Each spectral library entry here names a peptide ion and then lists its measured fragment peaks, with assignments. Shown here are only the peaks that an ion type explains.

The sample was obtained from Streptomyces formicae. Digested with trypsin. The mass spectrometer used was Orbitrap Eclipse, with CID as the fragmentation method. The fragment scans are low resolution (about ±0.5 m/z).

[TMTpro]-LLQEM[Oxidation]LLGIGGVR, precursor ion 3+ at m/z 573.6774
<peaks>
#1 peak 274.19 2.7 y2
#2 peak 331.21 22.9 y3
#3 peak 388.24 62.1 y4
#4 peak 389.16 6.7 y4 M+1
#5 peak 418.27 3.9 b1
#6 peak 466.20 5.1 y9^2
#7 peak 468.20 95.0 b5^2
#8 peak 501.33 18.3 y5
#9 peak 502.16 3.9 y5 M+1
#10 peak 515.75 4.2 b6-H2O^2
#11 peak 524.77 100.0 b6^2
#12 peak 530.71 5.0 y10^2
#13 peak 531.35 12.6 b2
#14 peak 558.29 99.1 y6
#15 peak 559.37 19.3 y6 M+1
#16 peak 581.30 12.8 b7^2
#17 peak 609.87 52.8 b8^2
#18 peak 659.41 9.5 b3
#19 peak 666.36 45.3 b9^2
#20 peak 671.43 30.4 y7
#21 peak 672.37 7.1 y7 M+1
#22 peak 694.92 29.2 b10^2
#23 peak 723.43 5.2 b11^2
#24 peak 772.93 9.4 b12^2
#25 peak 784.52 8.8 y8
#26 peak 788.46 5.4 b4
#27 peak 935.50 15.6 b5
#28 peak 936.54 5.4 b5 M+1
#29 peak 1048.65 8.1 b6
#30 peak 1049.61 2.8 b6 M+1
#31 peak 1218.70 2.7 b8
</peaks>
Probability correct: 0.99

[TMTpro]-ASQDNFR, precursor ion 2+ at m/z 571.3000
<peaks>
#1 peak 175.03 7.6 y1
#2 peak 305.09 4.4 y2-NH3
#3 peak 376.25 17.0 b1
#4 peak 419.18 5.0 y3-NH3
#5 peak 436.23 93.3 y3
#6 peak 437.24 6.0 y3 M+1
#7 peak 463.23 5.1 b2
#8 peak 533.33 2.8 y4-H2O
#9 peak 534.21 9.7 y4-NH3
#10 peak 562.25 25.9 prec-H2O^2
#11 peak 591.32 4.3 b3
#12 peak 706.38 100.0 b4
#13 peak 707.18 2.8 b4 M+1
#14 peak 766.36 15.1 y6
#15 peak 820.42 16.6 b5
#16 peak 967.53 40.8 b6
#17 peak 968.36 3.3 b6 M+1
</peaks>
Probability correct: 0.99

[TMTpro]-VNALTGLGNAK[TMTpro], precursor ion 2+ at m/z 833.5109
<peaks>
#1 peak 404.35 26.3 b1
#2 peak 451.38 35.7 y1
#3 peak 522.39 20.0 y2
#4 peak 589.42 39.0 b3
#5 peak 693.45 84.6 y4
#6 peak 702.48 94.9 b4
#7 peak 703.32 21.0 b4 M+1
#8 peak 803.42 56.3 b5
#9 peak 804.32 30.7 b5 M+1
#10 peak 806.41 43.2 y5
#11 peak 824.98 83.5 prec-H2O^2
#12 peak 860.58 21.3 b6
#13 peak 863.51 64.2 y6
#14 peak 964.58 80.7 y7
#15 peak 973.66 52.6 b7
#16 peak 1077.71 26.5 y8
#17 peak 1144.55 27.7 b9
#18 peak 1215.68 43.7 b10
#19 peak 1262.71 100.0 y10
#20 peak 1263.69 24.7 y10 M+1
</peaks>
Probability correct: 0.99

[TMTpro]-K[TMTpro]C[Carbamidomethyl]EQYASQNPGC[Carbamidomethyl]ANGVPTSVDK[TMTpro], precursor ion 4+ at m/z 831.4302
<peaks>
#1 peak 451.30 4.4 y1
#2 peak 475.79 37.7 y6^2
#3 peak 566.38 25.2 y2
#4 peak 567.42 4.1 y2 M+1
#5 peak 665.42 6.2 y3
#6 peak 752.61 8.7 y4
#7 peak 753.42 2.4 y4 M+1
#8 peak 859.39 29.0 b9^2
#9 peak 950.55 100.0 y6
#10 peak 951.53 27.7 y6 M+1
#11 peak 1052.03 5.0 b13^2
#12 peak 1187.08 66.4 b16^2
</peaks>
Probability correct: 0.99